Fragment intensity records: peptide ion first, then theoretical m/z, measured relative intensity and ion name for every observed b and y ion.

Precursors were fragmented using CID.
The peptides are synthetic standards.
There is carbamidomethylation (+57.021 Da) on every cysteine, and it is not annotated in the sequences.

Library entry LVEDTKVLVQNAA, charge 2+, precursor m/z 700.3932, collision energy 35
213.160 : 2 "b2"; 275.135 : 6 "y3"; 342.202 : 4 "b3"; 403.194 : 21 "y4"; 457.229 : 2 "b4"; 499.300 : 1 "b9^2"; 502.262 : 31 "y5"; 529.796 : 4 "y10^2"
558.277 : 10 "b5"; 563.329 : 5 "b10^2"; 594.317 : 10 "y11^2"; 615.346 : 14 "y6"; 620.351 : 32 "b11^2"; 643.851 : 8 "y12^2"; 655.869 : 100 "b12^2"; 686.372 : 12 "b6"
714.414 : 6 "y7"; 785.440 : 18 "b7"; 842.509 : 6 "y8"; 898.524 : 62 "b8"; 943.557 : 4 "y9"; 997.593 : 67 "b9"; 1058.584 : 6 "y10"; 1125.651 : 24 "b10"
1187.627 : 8 "y11"; 1239.694 : 2 "b11"

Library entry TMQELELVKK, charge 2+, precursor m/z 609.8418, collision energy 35
233.095 : 14 "b2"; 275.208 : 19 "y2"; 361.154 : 10 "b3"; 365.247 : 1 "y6^2"; 374.276 : 10 "y3"; 487.360 : 25 "y4"; 490.197 : 12 "b4"; 493.798 : 78 "y8^2"
536.789 : 4 "b9^2"; 559.318 : 43 "y9^2"; 603.281 : 10 "b5"; 616.403 : 22 "y5"; 729.487 : 53 "y6"; 732.323 : 10 "b6"; 845.407 : 18 "b7"; 858.529 : 71 "y7"
944.476 : 22 "b8"; 986.588 : 100 "y8"; 1072.571 : 6 "b9"

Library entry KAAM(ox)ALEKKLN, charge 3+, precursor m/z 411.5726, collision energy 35
133.061 : 1 "y1"; 251.671 : 4 "y4^2"; 301.670 : 2 "b6^2"; 316.192 : 1 "y5^2"; 366.191 : 2 "b7^2"; 372.734 : 2 "y6^2"; 374.240 : 4 "y3"; 418.212 : 1 "b4"
481.771 : 1 "y8^2"; 489.249 : 12 "b5"; 494.286 : 2 "b9^2"; 502.335 : 7 "y4"; 517.289 : 24 "y9^2"; 550.828 : 10 "b10^2"; 552.808 : 100 "y10^2"; 602.333 : 1 "b6"
631.377 : 6 "y5"

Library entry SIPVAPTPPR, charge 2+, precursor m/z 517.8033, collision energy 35
201.123 : 1 "b2"; 272.172 : 1 "y2"; 298.176 : 1 "b3"; 417.745 : 100 "y8^2"; 468.282 : 4 "b5"; 567.325 : 7 "y5"; 638.362 : 2 "y6"; 834.483 : 5 "y8"

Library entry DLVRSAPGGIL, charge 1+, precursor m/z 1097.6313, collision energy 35
456.282 : 11 "y5"; 484.288 : 6 "b4"; 527.319 : 2 "y6"; 571.320 : 3 "b5"; 614.351 : 4 "y7"; 642.357 : 5 "b6"; 770.452 : 2 "y8"; 796.431 : 2 "b8"
853.453 : 4 "b9"; 869.520 : 11 "y9"; 966.537 : 10 "b10"; 982.604 : 100 "y10"

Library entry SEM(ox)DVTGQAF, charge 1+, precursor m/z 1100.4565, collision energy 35
364.117 : 2 "b3"; 479.144 : 4 "b4"; 523.251 : 13 "y5"; 578.213 : 14 "b5"; 622.320 : 2 "y6"; 679.260 : 16 "b6"; 736.282 : 6 "b7"; 737.346 : 3 "y7"
864.340 : 49 "b8"; 884.382 : 7 "y8"; 935.378 : 100 "b9"

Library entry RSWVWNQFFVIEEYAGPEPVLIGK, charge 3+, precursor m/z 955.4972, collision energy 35
313.715 : 1 "y6^2"; 317.218 : 3 "y3"; 426.763 : 2 "y8^2"; 430.302 : 5 "y4"; 479.238 : 2 "b7^2"; 529.371 : 2 "y5"; 572.324 : 2 "y11^2"; 626.424 : 6 "y6"
636.845 : 2 "y12^2"; 675.841 : 5 "b10^2"; 701.367 : 3 "y13^2"; 715.367 : 3 "b5"; 732.383 : 5 "b11^2"; 755.466 : 4 "y7"; 757.909 : 2 "y14^2"; 796.904 : 7 "b12^2"
807.443 : 5 "y15^2"; 829.410 : 3 "b6"; 852.519 : 49 "y8"; 861.425 : 17 "b13^2"; 909.540 : 71 "y9"; 942.957 : 10 "b14^2"; 978.476 : 26 "b15^2"; 980.578 : 18 "y10"
1006.986 : 45 "b16^2"; 1018.541 : 2 "y18^2"; 1055.513 : 3 "b17^2"; 1075.562 : 1 "y19^2"; 1104.537 : 3 "b8"; 1120.034 : 12 "b18^2"; 1143.641 : 7 "y11"; 1168.560 : 3 "b19^2"
1218.136 : 13 "y21^2"; 1251.606 : 3 "b9"; 1272.683 : 3 "y12"; 1274.637 : 19 "b21^2"; 1311.176 : 3 "y22^2"; 1331.179 : 100 "b22^2"; 1350.674 : 3 "b10"; 1359.689 : 3 "b23^2"
1401.726 : 2 "y13"; 1463.758 : 4 "b11"

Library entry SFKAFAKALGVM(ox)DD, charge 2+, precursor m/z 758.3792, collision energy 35
235.108 : 2 "b2"; 249.072 : 3 "y2"; 363.203 : 5 "b3"; 390.724 : 1 "b7^2"; 396.107 : 33 "y3"; 432.710 : 1 "y8^2"; 434.240 : 25 "b4"; 468.229 : 2 "y9^2"
495.176 : 7 "y4"; 511.295 : 4 "b10^2"; 541.763 : 4 "y10^2"; 552.197 : 26 "y5"; 560.829 : 10 "b11^2"; 577.282 : 4 "y11^2"; 581.308 : 22 "b5"; 634.347 : 34 "b12^2"
641.329 : 42 "y12^2"; 652.345 : 28 "b6"; 665.281 : 23 "y6"; 691.860 : 100 "b13^2"; 714.863 : 10 "y13^2"; 736.318 : 50 "y7"; 780.440 : 17 "b7"; 851.477 : 19 "b8"
864.413 : 27 "y8"; 935.450 : 38 "y9"; 964.561 : 88 "b9"; 1021.583 : 13 "b10"; 1082.519 : 48 "y10"; 1120.651 : 43 "b11"; 1153.556 : 50 "y11"; 1267.687 : 3 "b12"
1281.651 : 3 "y12"

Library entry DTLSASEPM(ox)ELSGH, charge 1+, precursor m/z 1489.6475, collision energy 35
542.257 : 4 "y5"; 689.292 : 2 "y6"; 704.310 : 12 "b7"; 786.345 : 100 "y7"; 915.388 : 7 "y8"; 948.398 : 2 "b9"; 1002.420 : 19 "y9"; 1073.457 : 12 "y10"
1077.440 : 4 "b10"; 1160.489 : 17 "y11"; 1190.525 : 8 "b11"; 1273.573 : 7 "y12"; 1277.557 : 3 "b12"; 1334.578 : 5 "b13"; 1374.621 : 41 "y13"

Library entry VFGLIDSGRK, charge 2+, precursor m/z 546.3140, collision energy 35
247.144 : 21 "b2"; 281.651 : 1 "y5^2"; 303.214 : 2 "y2"; 304.166 : 47 "b3"; 338.193 : 6 "y6^2"; 360.235 : 5 "y3"; 394.735 : 7 "y7^2"; 417.250 : 22 "b4"
423.246 : 87 "y8^2"; 447.267 : 65 "y4"; 473.261 : 2 "b9^2"; 496.780 : 82 "y9^2"; 530.334 : 14 "b5"; 562.294 : 80 "y5"; 645.361 : 16 "b6"; 675.378 : 100 "y6"
732.393 : 2 "b7"; 788.462 : 11 "y7"; 789.414 : 4 "b8"; 845.484 : 82 "y8"; 945.515 : 7 "b9"; 992.552 : 6 "y9"

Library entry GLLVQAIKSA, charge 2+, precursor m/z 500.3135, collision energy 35
171.113 : 3 "b2"; 177.087 : 32 "y2"; 284.197 : 18 "b3"; 305.182 : 43 "y3"; 383.265 : 27 "b4"; 412.274 : 28 "b8^2"; 415.261 : 9 "y8^2"; 418.266 : 17 "y4"
455.790 : 47 "b9^2"; 471.803 : 80 "y9^2"; 489.303 : 17 "y5"; 511.324 : 7 "b5"; 582.361 : 14 "b6"; 617.362 : 30 "y6"; 695.445 : 100 "b7"; 716.430 : 19 "y7"
823.540 : 77 "b8"; 829.514 : 7 "y8"; 910.572 : 10 "b9"

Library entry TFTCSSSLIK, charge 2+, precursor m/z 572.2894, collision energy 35
249.123 : 24 "b2"; 350.171 : 5 "b3"; 448.231 : 37 "y8^2"; 460.313 : 5 "y4"; 521.766 : 3 "y9^2"; 547.345 : 5 "y5"; 634.377 : 11 "y6"; 794.408 : 18 "y7"
884.382 : 3 "b8"; 895.455 : 100 "y8"; 997.466 : 13 "b9"